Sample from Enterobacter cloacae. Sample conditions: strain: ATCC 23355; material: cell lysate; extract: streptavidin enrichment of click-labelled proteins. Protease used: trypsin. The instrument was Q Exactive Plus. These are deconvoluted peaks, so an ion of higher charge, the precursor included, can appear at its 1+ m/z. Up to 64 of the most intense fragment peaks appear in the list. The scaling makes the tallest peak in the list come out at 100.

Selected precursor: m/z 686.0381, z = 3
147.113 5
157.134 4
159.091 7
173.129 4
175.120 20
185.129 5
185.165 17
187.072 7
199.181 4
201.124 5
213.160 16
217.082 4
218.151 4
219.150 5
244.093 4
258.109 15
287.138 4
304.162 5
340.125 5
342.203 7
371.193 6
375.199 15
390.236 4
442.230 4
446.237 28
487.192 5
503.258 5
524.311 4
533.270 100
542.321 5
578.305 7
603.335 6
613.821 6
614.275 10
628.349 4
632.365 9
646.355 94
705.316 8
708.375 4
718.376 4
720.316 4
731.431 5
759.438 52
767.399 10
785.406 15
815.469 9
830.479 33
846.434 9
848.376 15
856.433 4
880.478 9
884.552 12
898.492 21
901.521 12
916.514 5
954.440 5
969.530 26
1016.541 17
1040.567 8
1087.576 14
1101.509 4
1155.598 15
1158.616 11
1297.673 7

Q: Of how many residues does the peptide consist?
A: The peptide has 21 residues.

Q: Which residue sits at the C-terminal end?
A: Arginine [R].

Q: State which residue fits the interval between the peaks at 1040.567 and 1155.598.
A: Observed difference: 115.031. Matching residue: aspartate (D). Residue mass: 115.027.

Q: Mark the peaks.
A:
m/z 157.134: int. AL-CO
m/z 173.129: int. SL-CO
m/z 175.120: y1+
m/z 185.129: int. AL
m/z 185.165: a2+
m/z 187.072: int. AD
m/z 201.124: int. SL
m/z 213.160: b2+
m/z 217.082: int. ES
m/z 244.093: int. N(deam)GA
m/z 258.109: int. AAD
m/z 287.138: y2-NH3+
m/z 304.162: y2+
m/z 342.203: b3+
m/z 371.193: int. LAAD
m/z 375.199: y3+
m/z 446.237: y4+
m/z 524.311: b5-H2O+
m/z 533.270: y5+
m/z 542.321: b5+
m/z 628.349: y6-H2O+
m/z 646.355: y6+
m/z 759.438: y7+
m/z 767.399: b8-H2O+
m/z 785.406: b8+
m/z 830.479: y8+
m/z 880.478: b9-H2O+
m/z 898.492: b9+
m/z 901.521: y9+
m/z 969.530: b10+
m/z 1016.541: y10+
m/z 1040.567: b11+
m/z 1087.576: y11+
m/z 1155.598: b12+
m/z 1158.616: y12+
m/z 1297.673: b14+

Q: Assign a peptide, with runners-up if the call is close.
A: VLESLN(deam)GALAADAALLSAAER
P(correct): 95%

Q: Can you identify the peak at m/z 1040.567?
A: The peak at m/z 1040.567 comes from b11+, that is, the first 11 residues (VLESLNGALAA), charge 1+.

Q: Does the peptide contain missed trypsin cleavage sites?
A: No missed cleavages.